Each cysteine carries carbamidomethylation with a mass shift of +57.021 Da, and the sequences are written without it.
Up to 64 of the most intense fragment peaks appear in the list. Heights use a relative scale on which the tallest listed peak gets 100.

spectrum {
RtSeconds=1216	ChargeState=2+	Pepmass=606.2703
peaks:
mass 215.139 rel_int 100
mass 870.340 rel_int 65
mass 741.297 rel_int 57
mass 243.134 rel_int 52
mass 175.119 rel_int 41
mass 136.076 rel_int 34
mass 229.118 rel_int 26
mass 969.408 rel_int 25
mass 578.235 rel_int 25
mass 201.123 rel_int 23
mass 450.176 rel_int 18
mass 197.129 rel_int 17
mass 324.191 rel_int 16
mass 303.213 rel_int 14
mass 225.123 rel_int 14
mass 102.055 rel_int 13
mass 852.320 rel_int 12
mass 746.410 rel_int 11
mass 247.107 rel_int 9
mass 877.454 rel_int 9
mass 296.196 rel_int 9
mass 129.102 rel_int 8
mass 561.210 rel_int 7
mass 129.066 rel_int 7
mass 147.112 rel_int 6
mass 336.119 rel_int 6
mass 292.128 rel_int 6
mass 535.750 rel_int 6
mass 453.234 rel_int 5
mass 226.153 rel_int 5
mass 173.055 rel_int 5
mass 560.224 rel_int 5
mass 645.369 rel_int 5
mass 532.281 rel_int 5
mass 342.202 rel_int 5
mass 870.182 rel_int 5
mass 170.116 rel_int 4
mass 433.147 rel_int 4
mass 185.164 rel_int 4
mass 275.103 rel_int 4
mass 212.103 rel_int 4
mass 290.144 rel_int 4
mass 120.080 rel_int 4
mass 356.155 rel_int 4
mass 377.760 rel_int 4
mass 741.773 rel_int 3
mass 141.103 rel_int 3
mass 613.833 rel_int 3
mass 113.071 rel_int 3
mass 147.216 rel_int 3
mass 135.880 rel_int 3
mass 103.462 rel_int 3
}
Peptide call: ELVEYQCDR
Est. probability: 99%
Runners-up: none close
Explained intensity: 74%; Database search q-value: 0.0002; Order not shown by the fragments: E1-L2
Peak annotations:
| m/z | ion |
|---|---|
| 175.119 | y1 |
| 290.144 | y2 |
| 450.176 | y3 |
| 578.235 | y4 |
| 741.297 | y5 |
| 870.340 | y6 |
| 969.408 | y7 |
| 243.134 | b2 |
| 342.202 | b3 |
| 433.147 | y3-NH3 |
| 560.224 | y4-H2O |
| 561.210 | y4-NH3 |
| 225.123 | b2-H2O |
| 324.191 | b3-H2O |
| 453.234 | b4-H2O |
| 102.055 | a1 |
| 215.139 | a2 |
| 201.123 | int VE-CO |
| 229.118 | int VE |
| 292.128 | int YQ |
| 136.076 | immonium Y |

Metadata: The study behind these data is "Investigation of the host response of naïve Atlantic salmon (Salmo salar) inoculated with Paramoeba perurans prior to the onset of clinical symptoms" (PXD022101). Source organism: Salmo salar. Sample conditions: material: blood serum. Enzyme used for proteolysis: trypsin. Fragment spectra were generated by HCD and measured on Q Exactive.